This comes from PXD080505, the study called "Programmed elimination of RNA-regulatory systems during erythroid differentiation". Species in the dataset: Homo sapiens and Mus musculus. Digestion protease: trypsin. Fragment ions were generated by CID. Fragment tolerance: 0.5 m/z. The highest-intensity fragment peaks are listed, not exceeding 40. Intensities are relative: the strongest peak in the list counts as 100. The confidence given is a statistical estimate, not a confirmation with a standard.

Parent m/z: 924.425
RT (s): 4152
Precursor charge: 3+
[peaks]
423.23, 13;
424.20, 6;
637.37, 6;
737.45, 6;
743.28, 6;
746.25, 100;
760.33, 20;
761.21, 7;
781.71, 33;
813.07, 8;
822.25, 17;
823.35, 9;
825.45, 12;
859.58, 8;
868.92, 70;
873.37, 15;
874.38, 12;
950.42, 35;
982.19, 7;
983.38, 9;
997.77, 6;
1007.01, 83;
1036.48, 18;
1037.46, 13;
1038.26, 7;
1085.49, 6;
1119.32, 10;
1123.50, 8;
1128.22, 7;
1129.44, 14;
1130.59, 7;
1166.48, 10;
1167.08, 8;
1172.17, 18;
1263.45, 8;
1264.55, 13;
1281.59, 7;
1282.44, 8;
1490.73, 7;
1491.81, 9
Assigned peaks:
423.23 → y3
637.37 → y5
1129.44 → y9
1490.73 → y12
746.25 → y12²⁺
781.71 → y13²⁺
950.42 → y16²⁺
1128.22 → y20²⁺
760.33 → b8
873.37 → b9
1036.48 → b10
1123.50 → b11
1281.59 → b13
859.58 → y15-H2O²⁺
743.28 → b8-NH3
1263.45 → b13-H2O
1264.55 → b13-NH3
813.07 → b16-H2O²⁺
822.25 → b16²⁺ or y7
1166.48 → b22-H2O²⁺ or b22-NH3²⁺
761.21 → b8+i
1037.46 → b10+i
1130.59 → y9+i
Candidate peptides:
1) NDAESSGVLYSSAPTYFC(cam)GQTLTFR (0.99)
Intensity explained: 57% | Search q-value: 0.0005 | From protein: Cytokine receptor-like factor 3 (Crlf3, Q9Z2L7) | Location: 296-320 | Observed mass: 2770.253 Da | Order not fixed by the main ion series: N1-S5, S6-V8, P14-Y16, F17-Q20, T21-L22, T23-R25